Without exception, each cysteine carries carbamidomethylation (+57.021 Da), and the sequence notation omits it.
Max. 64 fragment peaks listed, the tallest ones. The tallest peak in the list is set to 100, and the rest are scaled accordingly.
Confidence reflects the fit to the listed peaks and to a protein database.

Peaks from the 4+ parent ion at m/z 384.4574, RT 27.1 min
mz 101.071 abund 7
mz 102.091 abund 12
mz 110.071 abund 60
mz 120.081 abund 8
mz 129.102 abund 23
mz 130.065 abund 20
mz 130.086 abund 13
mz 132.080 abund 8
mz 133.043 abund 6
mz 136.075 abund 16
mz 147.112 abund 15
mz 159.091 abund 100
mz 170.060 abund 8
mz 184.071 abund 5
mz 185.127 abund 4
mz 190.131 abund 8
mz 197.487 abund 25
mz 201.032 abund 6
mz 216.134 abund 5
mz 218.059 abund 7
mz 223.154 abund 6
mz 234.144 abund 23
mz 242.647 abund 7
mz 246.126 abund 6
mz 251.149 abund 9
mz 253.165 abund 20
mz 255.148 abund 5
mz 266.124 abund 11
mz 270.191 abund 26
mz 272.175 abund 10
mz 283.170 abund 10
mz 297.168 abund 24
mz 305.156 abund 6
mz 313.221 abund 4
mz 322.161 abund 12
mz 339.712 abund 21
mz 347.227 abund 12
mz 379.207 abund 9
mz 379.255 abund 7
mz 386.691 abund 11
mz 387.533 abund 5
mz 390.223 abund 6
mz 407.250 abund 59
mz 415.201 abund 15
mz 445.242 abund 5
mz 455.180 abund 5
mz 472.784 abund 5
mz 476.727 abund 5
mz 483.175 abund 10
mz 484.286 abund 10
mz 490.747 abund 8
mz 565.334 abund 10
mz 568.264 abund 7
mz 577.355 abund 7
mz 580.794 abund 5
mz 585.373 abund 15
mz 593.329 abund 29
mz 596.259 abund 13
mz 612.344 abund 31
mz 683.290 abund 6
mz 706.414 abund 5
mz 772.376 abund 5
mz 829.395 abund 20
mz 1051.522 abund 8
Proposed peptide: IRHWIGCGAHLSK, secure, 99%
Formula: C68H107N23O16S | Calculated monoisotopic mass: 1533.7987 Da | Cleavages seen: 11 of 12 | Protein match: Small ribosomal subunit protein bS16m (MRPS16, Q9Y3D3) | Position in protein: 73-85 | Species: Homo sapiens | Measured neutral mass: 1533.800 Da
Peak annotations:
* 147.112 = y1
* 234.144 = y2
* 347.227 = y3
* 484.286 = y4
* 242.647 = y4²⁺
* 612.344 = y6
* 772.376 = y7
* 386.691 = y7²⁺
* 829.395 = y8
* 415.201 = y8²⁺
* 270.191 = b2
* 407.250 = b3
* 593.329 = b4
* 297.168 = b4²⁺
* 706.414 = b5
* 255.148 = b6³⁺
* 490.747 = b8²⁺
* 1051.522 = b9
* 129.102 = y1-H2O
* 130.086 = y1-NH3
* 216.134 = y2-H2O
* 253.165 = b2-NH3
* 390.223 = b3-NH3
* 379.255 = a3
* 565.334 = a4
* 218.059 = internal GC
* 223.154 = internal HL-CO
* 251.149 = internal HL
* 266.124 = internal GAH
* 379.207 = internal GAHL
* 110.071 = Imm-H
* 133.043 = Imm-C(cam)
* 159.091 = Imm-W

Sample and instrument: Species: Homo sapiens. Sample details: strain: HEK293; material: cells; method: SILAC labelling; fraction: 14. enzyme=trypsin. The technique used to fragment the peptides was HCD.